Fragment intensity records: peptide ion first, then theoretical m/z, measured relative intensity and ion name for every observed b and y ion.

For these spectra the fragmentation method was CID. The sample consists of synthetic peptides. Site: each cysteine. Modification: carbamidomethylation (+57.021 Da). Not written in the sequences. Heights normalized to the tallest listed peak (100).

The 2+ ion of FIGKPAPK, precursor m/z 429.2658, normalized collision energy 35
#1 147.113(1%) "y1"
#2 206.631(1%) "y4 2+"
#3 244.166(4%) "y2"
#4 261.160(15%) "b2"
#5 270.679(1%) "y5 2+"
#6 272.168(1%) "b5 2+"
#7 299.190(2%) "y6 2+"
#8 307.687(1%) "b6 2+"
#9 315.203(1%) "y3"
#10 318.181(1%) "b3"
#11 355.732(12%) "y7 2+"
#12 356.213(12%) "b7 2+"
#13 412.255(17%) "y4"
#14 446.276(1%) "b4"
#15 540.350(2%) "y5"
#16 543.329(1%) "b5"
#17 597.372(100%) "y6"
#18 614.366(5%) "b6"
#19 710.456(3%) "y7"
#20 711.419(3%) "b7"

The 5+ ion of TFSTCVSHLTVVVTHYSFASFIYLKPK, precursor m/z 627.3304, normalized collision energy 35
#1 186.634(1%) "y3 2+"
#2 243.176(3%) "y4 2+"
#3 244.166(3%) "y2"
#4 249.123(49%) "b2"
#5 303.525(1%) "y7 3+"
#6 324.708(9%) "y5 2+"
#7 336.155(3%) "b3"
#8 356.215(1%) "y9 3+"
#9 372.261(6%) "y3"
#10 381.250(10%) "y6 2+"
#11 405.238(1%) "y10 3+"
#12 434.248(1%) "y11 3+"
#13 437.203(1%) "b4"
#14 454.784(3%) "y7 2+"
#15 460.700(1%) "b8 2+"
#16 485.345(18%) "y4"
#17 488.603(1%) "y12 3+"
#18 498.300(3%) "y8 2+"
#19 517.242(2%) "b9 2+"
#20 534.289(6%) "y13 3+"
#21 557.284(2%) "b15 3+"
#22 567.766(8%) "b10 2+"
#23 567.971(8%) "y14 3+"
#24 597.234(1%) "b5"
#25 600.994(8%) "y15 3+"
#26 607.353(20%) "y10 2+"
#27 611.638(13%) "b16 3+"
#28 617.300(15%) "b11 2+"
#29 648.408(51%) "y5"
#30 650.869(9%) "y11 2+"
#31 667.040(10%) "y17 3+"
#32 689.672(1%) "b18 3+"
#33 696.302(4%) "b6"
#34 700.722(68%) "y18 3+"
#35 713.351(100%) "b19 3+"
#36 732.400(18%) "y12 2+"
#37 742.361(2%) "b20 3+"
#38 761.492(13%) "y6"
#39 766.893(1%) "b14 2+"
#40 783.334(1%) "b7"
#41 784.103(10%) "y20 3+"
#42 791.384(1%) "b21 3+"
#43 800.930(16%) "y13 2+"
#44 829.079(2%) "b22 3+"
#45 835.422(1%) "b15 2+"
#46 851.454(15%) "y14 2+"
#47 883.433(1%) "b23 3+"
#48 900.988(9%) "y15 2+"
#49 908.560(2%) "y7"
#50 916.954(1%) "b16 2+"
#51 921.128(1%) "b24 3+"
#52 950.522(8%) "y16 2+"
#53 960.470(5%) "b17 2+"
#54 963.826(1%) "b25 3+"
#55 995.592(1%) "y8"
#56 1000.056(4%) "y17 2+"
#57 1011.197(1%) "y26 3+"
#58 1033.477(1%) "b9"
#59 1050.580(1%) "y18 2+"
#60 1066.630(1%) "y9"
#61 1069.522(2%) "b19 2+"
#62 1107.122(1%) "y19 2+"
#63 1113.038(7%) "b20 2+"
#64 1134.525(1%) "b10"
#65 1175.651(1%) "y20 2+"
#66 1213.698(1%) "y10"
#67 1268.702(1%) "y22 2+"
#68 1300.730(1%) "y11"
#69 1324.646(1%) "b23 2+"
#70 1332.662(1%) "b12"
#71 1381.188(1%) "b24 2+"
#72 1431.730(1%) "b13"
#73 1463.793(1%) "y12"
#74 1532.778(1%) "b14"

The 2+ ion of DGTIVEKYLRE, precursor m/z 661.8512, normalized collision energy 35
#1 274.103(8%) "b3"
#2 304.162(5%) "y2"
#3 372.200(1%) "b7 2+"
#4 387.187(5%) "b4"
#5 417.246(8%) "y3"
#6 419.227(1%) "y6 2+"
#7 468.761(10%) "y7 2+"
#8 486.256(3%) "b5"
#9 510.274(1%) "b9 2+"
#10 525.303(17%) "y8 2+"
#11 575.827(7%) "y9 2+"
#12 580.309(35%) "y4"
#13 588.325(21%) "b10 2+"
#14 604.338(100%) "y10 2+"
#15 615.298(3%) "b6"
#16 708.404(34%) "y5"
#17 743.393(1%) "b7"
#18 837.446(53%) "y6"
#19 906.457(4%) "b8"
#20 936.515(48%) "y7"
#21 1019.541(3%) "b9"
#22 1049.599(6%) "y8"
#23 1150.647(1%) "y9"
#24 1175.642(1%) "b10"
#25 1207.668(1%) "y10"